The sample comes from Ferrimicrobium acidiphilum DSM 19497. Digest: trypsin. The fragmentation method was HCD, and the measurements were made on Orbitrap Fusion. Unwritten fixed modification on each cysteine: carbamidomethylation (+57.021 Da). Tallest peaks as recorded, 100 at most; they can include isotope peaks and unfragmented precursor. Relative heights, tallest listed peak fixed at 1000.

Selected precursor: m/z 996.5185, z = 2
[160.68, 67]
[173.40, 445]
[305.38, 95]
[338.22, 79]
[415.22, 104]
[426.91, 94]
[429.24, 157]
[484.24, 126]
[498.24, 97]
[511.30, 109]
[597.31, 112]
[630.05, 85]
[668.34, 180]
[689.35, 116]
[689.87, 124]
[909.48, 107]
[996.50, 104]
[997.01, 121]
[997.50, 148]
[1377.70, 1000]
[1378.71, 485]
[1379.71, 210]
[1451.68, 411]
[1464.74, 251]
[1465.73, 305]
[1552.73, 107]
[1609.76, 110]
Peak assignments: 498.24 y4 | 597.31 y5 | 668.34 y6 | 909.48 y8 | 1377.70 y12 | 689.35 y12²⁺ | 1464.74 y13 | 415.22 b4 | 429.24 internal SLDL | 1378.71 y12 M+1 | 1379.71 y12 M+2 | 1465.73 y13 M+1
Candidates:
1) VSLDLSPEELLQAVQDVH | 90%
Formula: C87H142N22O31; Source protein: D-3-phosphoglycerate dehydrogenase (serA, A0A0D8FW32); Protein positions: 27-44; Protein's organism: Ferrimicrobium acidiphilum; Specificity: one end was not made by the enzyme; Residues whose order the peaks leave open: V1-D4, P7-L10, L11-Q12, Q15-H18